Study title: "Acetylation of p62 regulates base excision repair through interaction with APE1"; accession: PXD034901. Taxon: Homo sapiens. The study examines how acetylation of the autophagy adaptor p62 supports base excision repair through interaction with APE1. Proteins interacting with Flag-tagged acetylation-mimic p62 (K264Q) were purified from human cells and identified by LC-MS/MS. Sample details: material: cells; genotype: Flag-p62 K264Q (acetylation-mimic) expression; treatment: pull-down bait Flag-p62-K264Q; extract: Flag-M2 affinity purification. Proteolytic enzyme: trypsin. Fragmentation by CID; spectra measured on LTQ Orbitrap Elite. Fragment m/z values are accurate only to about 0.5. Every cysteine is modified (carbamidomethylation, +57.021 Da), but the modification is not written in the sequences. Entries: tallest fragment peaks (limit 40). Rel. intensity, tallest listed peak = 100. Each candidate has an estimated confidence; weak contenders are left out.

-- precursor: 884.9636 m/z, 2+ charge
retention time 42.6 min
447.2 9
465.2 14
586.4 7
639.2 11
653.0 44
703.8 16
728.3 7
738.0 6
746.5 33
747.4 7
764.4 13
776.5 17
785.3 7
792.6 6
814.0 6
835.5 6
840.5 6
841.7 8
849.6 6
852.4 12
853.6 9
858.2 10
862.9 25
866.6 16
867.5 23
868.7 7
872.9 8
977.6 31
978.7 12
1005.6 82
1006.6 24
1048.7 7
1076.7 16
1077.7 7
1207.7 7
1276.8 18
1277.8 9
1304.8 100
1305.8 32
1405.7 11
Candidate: VTYTPMAPGS[Formyl]YLISIK
Probability: 85%
Bond coverage: 7 of 15 | Protein: Filamin-A (FLNA, P21333) | Residues: 2485-2500 | Neutral mass: 1767.913 Da
Peaks accounted for:
447.2 9 "b4-18"
465.2 14 "b4"
586.4 7 "unassigned"
639.2 11 "unassigned"
653.0 44 "y12^2+"
703.8 16 "y13^2+"
728.3 7 "unassigned"
738.0 6 "unassigned"
746.5 33 "b7-18"
747.4 7 "unassigned"
764.4 13 "b7"
776.5 17 "unassigned"
785.3 7 "y14^2+"
792.6 6 "unassigned"
814.0 6 "unassigned"
835.5 6 "y15^2+"
840.5 6 "unassigned"
841.7 8 "unassigned"
849.6 6 "unassigned"
852.4 12 "unassigned"
853.6 9 "unassigned"
858.2 10 "unassigned"
862.9 25 "unassigned"
866.6 16 "unassigned"
867.5 23 "unassigned"
868.7 7 "unassigned"
872.9 8 "unassigned"
977.6 31 "unassigned"
978.7 12 "unassigned"
1005.6 82 "y9"
1006.6 24 "y9 13C"
1048.7 7 "unassigned"
1076.7 16 "y10"
1077.7 7 "y10 13C"
1207.7 7 "y11"
1276.8 18 "unassigned"
1277.8 9 "unassigned"
1304.8 100 "y12"
1305.8 32 "y12 13C"
1405.7 11 "y13"